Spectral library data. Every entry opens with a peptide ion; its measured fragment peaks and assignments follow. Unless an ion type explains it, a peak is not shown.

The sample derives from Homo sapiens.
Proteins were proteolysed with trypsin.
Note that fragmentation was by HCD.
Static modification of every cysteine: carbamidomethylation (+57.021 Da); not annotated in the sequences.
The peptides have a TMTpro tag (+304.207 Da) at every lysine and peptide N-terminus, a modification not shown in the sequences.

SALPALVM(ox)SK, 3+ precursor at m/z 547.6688
141.10 = 53 "PA-28 internal",
169.10 = 123 "PA internal",
185.16 = 37 "LV-28 internal",
207.08 = 15 "M(ox)S-28 internal",
213.16 = 16 "LV internal",
235.07 = 16 "M(ox)S internal",
247.11 = 23 "VM(ox) internal",
260.68 = 67 "y2-18^2",
282.18 = 54 "ALP internal",
305.22 = 51 "intact tag",
311.20 = 34 "y3-64^2",
334.19 = 33 "y3-18^2",
343.20 = 30 "y3^2",
392.25 = 66 "b1",
435.29 = 31 "a2",
445.27 = 24 "b2-18",
451.32 = 210 "y1",
463.28 = 272 "b2",
520.34 = 49 "y2-18",
538.35 = 427 "y2",
558.36 = 18 "b3-18",
576.37 = 999 "b3",
621.39 = 303 "y3-64",
667.38 = 19 "y3-18",
673.42 = 57 "b4",
685.39 = 197 "y3",
716.46 = 87 "a5",
720.46 = 110 "y4-64",
744.46 = 785 "b5",
784.46 = 54 "y4",
829.55 = 45 "a6",
833.55 = 18 "y5-64",
857.54 = 198 "b6",
956.61 = 15 "b7"
Assignment confidence: 99%

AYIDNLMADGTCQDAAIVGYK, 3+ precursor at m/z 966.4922
136.08 = 130 "Imm-Y",
244.09 = 59 "QD internal",
258.11 = 59 "DAA internal",
289.10 = 130 "CQ internal",
305.21 = 156 "intact tag",
315.13 = 54 "QDA internal",
376.25 = 183 "b1",
404.12 = 203 "CQD internal",
451.32 = 565 "y1",
475.16 = 60 "CQDA internal",
539.32 = 262 "b2",
614.38 = 273 "y2",
652.40 = 266 "b3",
671.40 = 999 "y3",
767.43 = 392 "b4",
770.47 = 749 "y4",
881.47 = 698 "b5",
883.56 = 222 "y5",
954.59 = 138 "y6",
994.55 = 717 "b6",
1025.63 = 60 "y7",
1125.59 = 493 "b7",
1196.63 = 292 "b8",
1311.66 = 226 "b9",
1368.68 = 69 "b10",
1469.72 = 85 "b11"
Assignment confidence: 99%

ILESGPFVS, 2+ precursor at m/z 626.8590
120.08 = 96 "Imm-F",
155.08 = 64 "GP internal",
187.11 = 15 "y2-18",
205.12 = 64 "y2",
217.13 = 321 "PF-28 internal",
242.11 = 25 "SGP internal",
245.13 = 75 "PF internal",
302.15 = 29 "GPF internal",
305.22 = 66 "intact tag",
390.30 = 99 "a1",
418.30 = 379 "b1",
503.39 = 14 "a2",
531.38 = 317 "b2",
632.43 = 28 "a3",
660.43 = 247 "b3",
719.46 = 21 "a4",
729.45 = 90 "b4-18",
747.46 = 174 "b4",
776.48 = 31 "a5",
786.47 = 355 "b5-18",
804.48 = 999 "b5",
901.54 = 20 "b6",
1020.60 = 100 "a7",
1048.60 = 73 "b7"
Assignment confidence: 99%

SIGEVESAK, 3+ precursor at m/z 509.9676
159.08 = 44 "SA internal",
187.07 = 95 "GE internal",
201.12 = 48 "EV-28 internal",
229.12 = 61 "EV internal",
261.68 = 36 "y2^2",
305.22 = 84 "intact tag",
392.25 = 139 "b1",
451.32 = 579 "y1",
477.34 = 27 "a2",
487.32 = 27 "b2-18",
505.33 = 182 "b2",
522.36 = 249 "y2",
562.35 = 210 "b3",
609.39 = 305 "y3",
663.40 = 156 "a4",
691.39 = 999 "b4",
720.42 = 62 "y4-18",
738.43 = 97 "y4",
762.47 = 39 "a5",
790.46 = 176 "b5",
919.50 = 31 "b6",
988.53 = 19 "b7-18"
Assignment confidence: 99%